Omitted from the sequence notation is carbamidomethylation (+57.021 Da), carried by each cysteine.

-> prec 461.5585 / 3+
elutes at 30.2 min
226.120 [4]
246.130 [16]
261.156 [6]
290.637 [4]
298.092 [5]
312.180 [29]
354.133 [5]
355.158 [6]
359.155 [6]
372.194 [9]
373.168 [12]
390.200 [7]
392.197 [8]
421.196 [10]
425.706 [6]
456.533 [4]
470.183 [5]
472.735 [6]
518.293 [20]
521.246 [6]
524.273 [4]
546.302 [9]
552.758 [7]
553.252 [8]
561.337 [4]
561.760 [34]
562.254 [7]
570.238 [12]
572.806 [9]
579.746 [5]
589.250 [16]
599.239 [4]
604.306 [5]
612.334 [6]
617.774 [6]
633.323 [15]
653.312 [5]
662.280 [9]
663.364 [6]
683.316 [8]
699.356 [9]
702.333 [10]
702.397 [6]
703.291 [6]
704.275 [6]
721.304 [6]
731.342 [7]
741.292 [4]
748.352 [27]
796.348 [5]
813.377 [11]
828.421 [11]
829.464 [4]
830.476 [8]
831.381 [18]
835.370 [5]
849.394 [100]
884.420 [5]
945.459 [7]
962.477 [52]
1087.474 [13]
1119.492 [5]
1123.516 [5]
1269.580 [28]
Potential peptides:
#1 IFCITDDKENK	50%
#2 LFCITDDKENK	50%
Neutral mass: 1381.654 Da
Fragment assignments (top candidate): 849.39 y7, 962.48 y8, 561.76 b9++, 1269.58 y10, 748.35 y6, 518.29 y4, 831.38 y7-H2O, 633.32 y5, 373.17 y3-NH3, 421.20 b3, 372.19 y3-H2O, 553.25 b9-NH3++, 552.76 b9-H2O++, 390.20 y3, 945.46 y8-NH3, 359.16 int(DDK), 472.74 y8-H2O++, 261.16 b2

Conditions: The sample was prepared from Adineta vaga. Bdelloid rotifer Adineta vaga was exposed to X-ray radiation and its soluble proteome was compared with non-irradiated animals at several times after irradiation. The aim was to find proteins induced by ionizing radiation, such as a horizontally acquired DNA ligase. Sample details: material: whole animal soluble protein extract. The digesting enzyme was trypsin. Data were collected on timsTOF Pro.